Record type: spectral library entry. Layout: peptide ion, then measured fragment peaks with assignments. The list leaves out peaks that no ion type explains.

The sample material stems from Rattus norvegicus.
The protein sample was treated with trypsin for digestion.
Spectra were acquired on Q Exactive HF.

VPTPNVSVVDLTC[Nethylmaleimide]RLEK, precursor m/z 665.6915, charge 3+
147.113	41 [y_1]
169.133	26 [a_2]
171.112	54 [int(PT-CO)]
197.128	40 [b_2]
199.107	36 [int(PT)]
212.103	54 [int(PN)]
298.175	15 [b_3]
311.171	38 [int(PNV)]
494.272	20 [y_7^2]
566.633	27 [y_14^3]
677.358	17 [b_7-H2O]
694.367	23 [y_11^2]
743.894	14 [y_12^2]
773.396	17 [y_5]
794.434	21 [b_8]
800.913	15 [y_13^2]
849.445	100 [y_14^2]
874.442	36 [y_6]
899.973	24 [y_15^2]
987.529	34 [y_7]
1102.557	57 [y_8]
1201.629	46 [y_9]
1387.720	39 [y_11]
Confidence: high